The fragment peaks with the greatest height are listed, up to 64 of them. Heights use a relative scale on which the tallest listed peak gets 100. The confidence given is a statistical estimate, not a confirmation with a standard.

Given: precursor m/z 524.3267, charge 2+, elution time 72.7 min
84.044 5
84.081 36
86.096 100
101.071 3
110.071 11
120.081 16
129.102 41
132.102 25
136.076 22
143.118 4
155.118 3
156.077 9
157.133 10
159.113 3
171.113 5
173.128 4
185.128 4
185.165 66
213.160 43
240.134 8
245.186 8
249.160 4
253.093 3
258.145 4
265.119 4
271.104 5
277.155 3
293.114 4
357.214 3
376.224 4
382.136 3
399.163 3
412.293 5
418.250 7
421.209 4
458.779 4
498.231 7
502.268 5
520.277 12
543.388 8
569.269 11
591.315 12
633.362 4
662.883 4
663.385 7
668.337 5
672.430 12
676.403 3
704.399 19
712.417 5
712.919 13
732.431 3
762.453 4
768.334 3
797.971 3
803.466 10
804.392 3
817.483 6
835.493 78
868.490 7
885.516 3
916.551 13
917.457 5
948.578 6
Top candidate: VLYEKVALL
Est. probability: 99%
Mods: none | Chemical formula: C51H86N10O13 | Calculated monoisotopic mass: 1046.6376 Da | Precursor error: +1.2 ppm | Cleavages seen: 8 of 8 | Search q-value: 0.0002 | Source protein: Anoctamin-4 (ANO4, Q32M45) | Position in protein: 567-575 | Species: Homo sapiens
Fragment ions: 84.04 imm. E-H2O | 84.08 imm. K-NH3 | 86.10 imm. L/I | 132.10 y1 | 136.08 imm. Y | 143.12 int. VA-CO | 157.13 int. AL-CO | 171.11 int. VA | 185.13 int. AL | 185.17 a2 | 213.16 b2 | 240.13 int. EK-H2O | 245.19 y2 | 249.16 int. LY-CO | 258.15 int. EK | 265.12 int. YE-CO | 277.16 int. LY | 293.11 int. YE | 357.21 int. EKV | 376.22 b3 | 412.29 int. KVAL | 418.25 y7(2+) | 421.21 int. YEK | 458.78 b8(2+) | 520.28 int. YEKV | 543.39 y5 | 633.36 b5 | 672.43 y6 | 732.43 b6 | 803.47 b7 | 817.48 y7-H2O | 835.49 y7 | 916.55 b8 | 948.58 y8

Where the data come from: Sample species: Homo sapiens. Sample details: run type: fraction series; strain: SK-N-MC expressing HLA-A*02:01; material: cells; health: Ewing sarcoma; treatment: interferon gamma; dose: 100 IU/mL; time: 24 h; extract: HLA class I peptides (bb7.2 immunoprecipitation); fraction: 6. These peptides were analyzed without prior protease digestion. Fragmentation was carried out by HCD, with Orbitrap Fusion as the instrument.